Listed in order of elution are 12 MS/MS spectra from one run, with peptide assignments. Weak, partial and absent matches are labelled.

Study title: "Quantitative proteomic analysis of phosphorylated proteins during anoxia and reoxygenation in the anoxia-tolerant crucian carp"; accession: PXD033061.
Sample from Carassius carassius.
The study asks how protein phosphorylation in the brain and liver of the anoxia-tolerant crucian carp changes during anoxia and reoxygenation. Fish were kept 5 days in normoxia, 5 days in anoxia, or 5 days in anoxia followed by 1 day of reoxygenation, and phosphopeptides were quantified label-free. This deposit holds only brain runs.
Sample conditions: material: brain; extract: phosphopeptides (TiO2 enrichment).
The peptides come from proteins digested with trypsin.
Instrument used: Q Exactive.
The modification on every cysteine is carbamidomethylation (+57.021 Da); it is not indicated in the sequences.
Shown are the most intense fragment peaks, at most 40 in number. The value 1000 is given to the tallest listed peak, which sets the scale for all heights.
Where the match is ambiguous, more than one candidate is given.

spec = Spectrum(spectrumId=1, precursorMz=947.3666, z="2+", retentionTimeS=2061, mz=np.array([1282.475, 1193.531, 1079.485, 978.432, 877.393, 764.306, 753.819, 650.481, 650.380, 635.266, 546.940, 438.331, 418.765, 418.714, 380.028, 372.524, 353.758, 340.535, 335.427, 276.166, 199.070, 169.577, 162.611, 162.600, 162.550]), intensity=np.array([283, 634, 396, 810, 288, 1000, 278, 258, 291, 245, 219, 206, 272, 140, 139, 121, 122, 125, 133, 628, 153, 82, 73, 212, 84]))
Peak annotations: 276.166 [y_2], 635.266 [y_5], 764.306 [y_6], 877.393 [y_7], 978.432 [y_8], 1079.485 [y_9], 1193.531 [y_10], 199.070 [b_2-H2O]
Possible identities:
* ESSES(+79.97)TNTTIEDEDTR [less likely]
* ES(+79.97)SESTNTTIEDEDTR [less likely]
* ESS(+79.97)ESTNTTIEDEDTR [less likely]
Neutral mass: 1892.719 Da

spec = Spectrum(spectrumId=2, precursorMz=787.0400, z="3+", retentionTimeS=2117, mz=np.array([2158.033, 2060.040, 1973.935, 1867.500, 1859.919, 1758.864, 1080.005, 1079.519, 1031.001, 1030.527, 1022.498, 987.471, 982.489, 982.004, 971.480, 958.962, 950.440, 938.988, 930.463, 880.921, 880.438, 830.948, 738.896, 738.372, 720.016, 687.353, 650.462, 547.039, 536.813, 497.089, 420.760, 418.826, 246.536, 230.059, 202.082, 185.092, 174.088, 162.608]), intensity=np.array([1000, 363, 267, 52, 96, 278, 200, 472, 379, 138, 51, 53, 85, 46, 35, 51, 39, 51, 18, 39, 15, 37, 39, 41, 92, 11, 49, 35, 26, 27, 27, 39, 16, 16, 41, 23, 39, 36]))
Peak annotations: 1758.864 [y_15], 1859.919 [y_16], 930.463 [y_16++], 958.962 [y_17++], 1973.935 [y_18], 987.471 [y_18++], 1031.001 [y_19++], 2158.033 [y_20], 1079.519 [y_20++], 720.016 [y_20+++], 202.082 [b_2], 830.948 [y_15-H3PO4++], 950.440 [y_17-NH3++], 982.004 [y_19-H3PO4++], 1022.498 [y_19-NH3++], 2060.040 [y_20-H3PO4], 1030.527 [y_20-H3PO4++], 174.088 [a_2], 185.092 [int SP]
Possible identities:
* NSPSGGTWSSVVSGAHRPRS(+79.97)PR [more likely than not]
* NSPSGGTWSSVVS(+79.97)GAHRPRSPR [less likely]
* NSPSGGTWS(+79.97)SVVSGAHRPRSPR [less likely]
* NSPSGGTWSS(+79.97)VVSGAHRPRSPR [less likely]
Neutral mass: 2358.098 Da

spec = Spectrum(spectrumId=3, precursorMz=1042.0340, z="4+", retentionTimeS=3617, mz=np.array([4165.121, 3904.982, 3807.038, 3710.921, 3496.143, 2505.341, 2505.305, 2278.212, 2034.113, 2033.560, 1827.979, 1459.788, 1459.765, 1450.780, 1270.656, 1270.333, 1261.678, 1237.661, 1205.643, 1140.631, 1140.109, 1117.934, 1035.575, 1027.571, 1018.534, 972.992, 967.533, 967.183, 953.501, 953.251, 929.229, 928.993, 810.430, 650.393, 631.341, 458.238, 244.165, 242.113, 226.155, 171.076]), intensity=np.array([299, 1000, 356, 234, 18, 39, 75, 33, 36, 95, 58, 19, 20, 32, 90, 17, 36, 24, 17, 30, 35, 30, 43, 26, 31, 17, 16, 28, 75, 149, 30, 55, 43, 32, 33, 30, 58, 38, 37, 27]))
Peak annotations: 244.165 [y_2], 810.430 [y_8], 1035.575 [y_10], 1261.678 [y_12], 631.341 [y_12++], 1459.788 [y_14], 1827.979 [y_18], 1140.109 [y_22++], 2505.341 [y_24], 967.183 [y_28+++], 1270.333 [y_36+++], 226.155 [y_2-H2O], 3710.921 [y_36-H3PO4], 171.076 [b_2-H2O], 242.113 [b_3-H2O], 3904.982 [b_38-NH3], 4165.121 [parent]
Possible identities:
* STAPPPPS(+79.97)PEPKPPVTPEPEPKPAVTPTPEPKPAATPEPK [about even]
* STAPPPPSPEPKPPVT(+79.97)PEPEPKPAVTPTPEPKPAATPEPK [less likely]
* S(+79.97)TAPPPPSPEPKPPVTPEPEPKPAVTPTPEPKPAATPEPK [less likely]
* ST(+79.97)APPPPSPEPKPPVTPEPEPKPAVTPTPEPKPAATPEPK [less likely]
Neutral mass: 4164.107 Da

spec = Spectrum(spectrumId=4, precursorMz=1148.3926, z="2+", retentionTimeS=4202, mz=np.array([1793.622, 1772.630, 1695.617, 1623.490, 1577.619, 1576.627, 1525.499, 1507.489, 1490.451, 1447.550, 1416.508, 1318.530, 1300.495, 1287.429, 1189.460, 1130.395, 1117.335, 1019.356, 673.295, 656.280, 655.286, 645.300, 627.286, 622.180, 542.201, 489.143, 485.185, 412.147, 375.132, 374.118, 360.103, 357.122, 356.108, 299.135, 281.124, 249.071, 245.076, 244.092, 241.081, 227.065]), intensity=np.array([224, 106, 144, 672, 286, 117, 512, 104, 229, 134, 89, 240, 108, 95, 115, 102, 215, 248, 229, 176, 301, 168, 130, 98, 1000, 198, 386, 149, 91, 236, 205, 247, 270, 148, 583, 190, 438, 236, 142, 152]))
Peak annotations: 249.071 [y_2], 622.180 [y_5], 1623.490 [y_13], 244.092 [b_3], 375.132 [b_4], 673.295 [b_7], 1416.508 [b_13], 360.103 [y_3-H2O], 489.143 [y_4-H2O], 1525.499 [y_13-H3PO4], 1695.617 [y_15-H3PO4], 357.122 [b_4-H2O], 485.185 [b_5-H2O], 542.201 [b_6-H2O], 655.286 [b_7-H2O], 1318.530 [b_13-H3PO4], 1576.627 [b_15-H3PO4], 645.300 [a_7], 227.065 [int DE-H2O], 245.076 [int DE], 356.108 [int DEE-H2O], 374.118 [int DEE]
Possible identities:
* EGGMQGISMKDS(+79.97)DEEDEEDD [more likely than not]
* EGGMQGIS(+79.97)MKDSDEEDEEDD [less likely]
Neutral mass: 2294.771 Da

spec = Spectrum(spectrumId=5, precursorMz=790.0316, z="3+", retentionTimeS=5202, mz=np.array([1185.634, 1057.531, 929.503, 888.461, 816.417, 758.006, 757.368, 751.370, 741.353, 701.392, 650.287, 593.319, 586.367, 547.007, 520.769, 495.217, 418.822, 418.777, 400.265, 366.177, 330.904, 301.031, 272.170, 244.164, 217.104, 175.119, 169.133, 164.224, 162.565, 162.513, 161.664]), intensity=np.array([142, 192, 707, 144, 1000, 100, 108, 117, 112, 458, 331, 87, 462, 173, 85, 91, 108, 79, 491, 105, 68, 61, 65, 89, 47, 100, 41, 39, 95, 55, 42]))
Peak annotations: 175.119 [y_1], 400.265 [y_3], 586.367 [y_5], 701.392 [y_6], 816.417 [y_7], 929.503 [y_8], 1185.634 [y_11], 593.319 [y_11++], 366.177 [b_3], 495.217 [b_4], 520.769 [y_9-NH3++], 757.368 [parent-H3PO4+++]
Possible identities:
* DLHESSFS(+79.97)LSGAQIDDSVPKR [less likely]
* DLHES(+79.97)SFSLSGAQIDDSVPKR [less likely]
* DLHESS(+79.97)FSLSGAQIDDSVPKR [less likely]
* DLHESSFSLS(+79.97)GAQIDDSVPKR [less likely]
Neutral mass: 2367.073 Da

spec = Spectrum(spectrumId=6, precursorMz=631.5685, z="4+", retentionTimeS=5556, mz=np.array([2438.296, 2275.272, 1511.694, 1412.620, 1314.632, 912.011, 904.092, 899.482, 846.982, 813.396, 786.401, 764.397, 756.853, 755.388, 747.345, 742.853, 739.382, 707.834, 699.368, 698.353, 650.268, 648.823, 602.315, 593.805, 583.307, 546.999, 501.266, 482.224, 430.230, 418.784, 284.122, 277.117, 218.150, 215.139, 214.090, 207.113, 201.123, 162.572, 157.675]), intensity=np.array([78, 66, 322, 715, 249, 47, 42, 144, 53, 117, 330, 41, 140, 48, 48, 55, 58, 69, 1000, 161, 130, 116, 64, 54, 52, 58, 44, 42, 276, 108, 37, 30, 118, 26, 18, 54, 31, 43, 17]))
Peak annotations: 218.150 [y_2], 430.230 [y_4], 501.266 [y_5], 602.315 [y_6], 699.368 [y_7], 786.401 [y_8], 899.482 [y_9], 1412.620 [b_12], 1511.694 [b_13], 201.123 [y_2-NH3], 1314.632 [b_12-H3PO4], 747.345 [b_13-H2O++], 215.139 [a_2], 277.117 [int FE], 284.122 [int APD], 482.224 [int PTAPD]
Possible identities:
* ELDKRAS(+79.97)GQAFEVILSPTAPDAK [highly likely]
Mods: phosphorylation on S7
Calculated mass: 2522.2418 Da
Matched intensity: 68%
Bonds covered: 9 of 22
Neutral mass: 2522.245 Da

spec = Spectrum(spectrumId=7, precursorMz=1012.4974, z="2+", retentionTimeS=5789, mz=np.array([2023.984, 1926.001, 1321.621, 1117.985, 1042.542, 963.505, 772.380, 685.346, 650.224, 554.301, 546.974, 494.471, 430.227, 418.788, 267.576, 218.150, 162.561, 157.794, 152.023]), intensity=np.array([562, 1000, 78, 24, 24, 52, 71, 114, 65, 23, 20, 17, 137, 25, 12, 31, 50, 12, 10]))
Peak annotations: 218.150 [y_2], 430.227 [y_4], 685.346 [y_7], 772.380 [y_8], 1321.621 [b_12-H2O], 963.505 [parent-H3PO4++], 2023.984 [parent]
Possible identities:
* RAS(+79.97)GQAFEVILSPSAPDAK [about even]
* RASGQAFEVILS(+79.97)PSAPDAK [less likely]
Neutral mass: 2022.980 Da

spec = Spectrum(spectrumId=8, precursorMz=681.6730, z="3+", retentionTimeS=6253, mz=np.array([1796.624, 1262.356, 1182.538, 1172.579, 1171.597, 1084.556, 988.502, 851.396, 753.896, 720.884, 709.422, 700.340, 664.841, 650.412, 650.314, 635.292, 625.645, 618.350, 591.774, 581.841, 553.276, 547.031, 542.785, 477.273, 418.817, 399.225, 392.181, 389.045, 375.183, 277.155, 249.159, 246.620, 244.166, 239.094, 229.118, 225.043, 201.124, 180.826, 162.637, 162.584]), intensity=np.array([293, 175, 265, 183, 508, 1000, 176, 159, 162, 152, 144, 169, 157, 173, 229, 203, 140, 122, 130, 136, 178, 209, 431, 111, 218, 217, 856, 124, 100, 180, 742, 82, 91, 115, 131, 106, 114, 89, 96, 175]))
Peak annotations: 1182.538 [y_10], 591.774 [y_10++], 635.292 [y_11++], 277.155 [b_2], 392.181 [b_3], 618.350 [b_5], 1084.556 [y_10-H3PO4], 542.785 [y_10-H3PO4++], 1171.597 [y_11-H3PO4], 720.884 [y_14-H3PO4++], 249.159 [a_2], 201.124 [int DI-CO], 229.118 [int DI], 399.225 [int DILG]
Possible identities:
* LYDILGVSPS(+79.97)ASENELKK [about even]
* LYDLLGVSPSAS(+79.97)ENELKK [less likely]
* LYDLLGVSPS(+79.97)ASENELKK [less likely]
Neutral mass: 2041.997 Da

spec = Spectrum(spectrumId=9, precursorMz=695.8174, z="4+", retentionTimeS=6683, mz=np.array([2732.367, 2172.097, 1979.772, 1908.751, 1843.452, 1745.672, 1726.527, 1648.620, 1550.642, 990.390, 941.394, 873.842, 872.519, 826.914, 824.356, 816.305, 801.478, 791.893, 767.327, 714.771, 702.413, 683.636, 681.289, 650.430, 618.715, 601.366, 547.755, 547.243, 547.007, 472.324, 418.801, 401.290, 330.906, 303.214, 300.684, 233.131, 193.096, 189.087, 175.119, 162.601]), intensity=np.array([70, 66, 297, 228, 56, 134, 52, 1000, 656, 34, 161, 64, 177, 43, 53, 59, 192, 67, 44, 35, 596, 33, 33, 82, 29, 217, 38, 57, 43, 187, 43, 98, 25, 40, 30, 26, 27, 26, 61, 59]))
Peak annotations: 175.119 [y_1], 401.290 [y_3], 472.324 [y_4], 601.366 [y_5], 702.413 [y_6], 801.478 [y_7], 872.519 [y_8], 1648.620 [b_13], 1745.672 [b_14], 1908.751 [b_15], 1979.772 [b_16], 990.390 [b_16++], 1550.642 [b_13-H3PO4], 816.305 [b_13-NH3++], 824.356 [b_14-H3PO4++], 941.394 [b_16-H3PO4++], 193.096 [a_2]
Possible identities:
* GYFEDRRPS(+79.97)ANCDPYAVTEALIR [highly likely]
Mods: phosphorylation on S9
Calculated mass: 2779.2425 Da
Matched intensity: 80%
Bonds covered: 9 of 22
Neutral mass: 2779.240 Da

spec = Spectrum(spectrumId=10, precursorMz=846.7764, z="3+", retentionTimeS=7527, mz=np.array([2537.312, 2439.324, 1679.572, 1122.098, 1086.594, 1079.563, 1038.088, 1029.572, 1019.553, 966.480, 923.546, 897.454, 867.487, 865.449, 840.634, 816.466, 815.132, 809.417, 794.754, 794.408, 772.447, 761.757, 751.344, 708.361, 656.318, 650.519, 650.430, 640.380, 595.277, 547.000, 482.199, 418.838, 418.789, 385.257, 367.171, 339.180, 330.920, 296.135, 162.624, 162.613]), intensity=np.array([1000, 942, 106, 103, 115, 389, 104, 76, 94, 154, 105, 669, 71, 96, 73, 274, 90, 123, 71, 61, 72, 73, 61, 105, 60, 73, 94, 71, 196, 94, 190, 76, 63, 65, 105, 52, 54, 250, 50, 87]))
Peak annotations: 385.257 [y_3], 640.380 [y_6], 897.454 [y_8], 865.449 [y_15++], 1086.594 [y_19++], 1122.098 [y_20++], 296.135 [b_3], 367.171 [b_4], 482.199 [b_5], 595.277 [b_6], 708.361 [b_7], 809.417 [b_8], 1019.553 [b_10], 966.480 [y_9-H3PO4], 1079.563 [y_10-H3PO4], 816.466 [y_15-H3PO4++], 923.546 [y_17-H3PO4++], 772.447 [b_15-H3PO4++], 339.180 [a_4]
Possible identities:
* TGHADLLTPLLTKLS(+79.97)PCPASPLR [almost certain]
Mods: phosphorylation on S15
Calculated mass: 2537.3077 Da
Matched intensity: 49%
Bonds covered: 10 of 22
Neutral mass: 2537.307 Da

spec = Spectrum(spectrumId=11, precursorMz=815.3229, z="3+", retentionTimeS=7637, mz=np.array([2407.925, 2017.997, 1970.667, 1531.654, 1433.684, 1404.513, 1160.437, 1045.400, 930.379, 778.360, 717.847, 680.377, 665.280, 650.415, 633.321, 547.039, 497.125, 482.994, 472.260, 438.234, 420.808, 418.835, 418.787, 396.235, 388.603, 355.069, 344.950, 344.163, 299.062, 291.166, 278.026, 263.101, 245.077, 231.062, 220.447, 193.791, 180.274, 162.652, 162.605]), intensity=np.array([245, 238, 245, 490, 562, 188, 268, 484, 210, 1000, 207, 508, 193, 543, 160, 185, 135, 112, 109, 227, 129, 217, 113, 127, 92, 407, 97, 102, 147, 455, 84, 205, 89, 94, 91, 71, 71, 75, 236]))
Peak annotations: 291.166 [y_3], 438.234 [y_4], 930.379 [y_8], 1045.400 [y_9], 1160.437 [y_10], 1404.513 [y_12], 665.280 [b_7], 778.360 [b_8], 396.235 [b_4-H3PO4], 680.377 [b_8-H3PO4], 231.062 [int DD], 245.077 [int DE], 263.101 [int FD]
Possible identities:
* RAS(+79.97)VGGGLFDDEDDDDDFFSGK [highly likely]
Mods: phosphorylation on S3
Calculated mass: 2442.9489 Da
Matched intensity: 44%
Bonds covered: 8 of 21
Neutral mass: 2442.947 Da

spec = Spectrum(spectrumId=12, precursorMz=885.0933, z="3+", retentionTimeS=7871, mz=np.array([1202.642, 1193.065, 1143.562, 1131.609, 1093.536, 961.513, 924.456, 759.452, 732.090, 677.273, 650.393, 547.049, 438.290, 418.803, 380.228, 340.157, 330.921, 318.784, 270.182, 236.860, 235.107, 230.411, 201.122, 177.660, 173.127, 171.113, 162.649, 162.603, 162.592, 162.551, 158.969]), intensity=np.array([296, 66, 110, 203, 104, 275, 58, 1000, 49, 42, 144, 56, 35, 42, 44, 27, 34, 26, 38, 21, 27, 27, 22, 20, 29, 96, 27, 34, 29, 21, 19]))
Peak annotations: 759.452 [y_6], 380.228 [y_6++], 961.513 [y_8], 1131.609 [y_10], 1202.642 [y_11], 171.113 [b_2], 270.182 [b_3], 924.456 [y_17-H3PO4++], 1143.562 [y_21-H3PO4++], 173.127 [int VT-CO], 201.122 [int VT]
Possible identities:
* GLVTSSYS(+79.97)PEHNVAGISDPFLQVR [about even]
* GLVTS(+79.97)SYSPEHNVAGISDPFLQVR [less likely]
* GLVTSS(+79.97)YSPEHNVAGISDPFLQVR [less likely]
* GLVT(+79.97)SSYSPEHNVAGISDPFLQVR [less likely]
Neutral mass: 2652.258 Da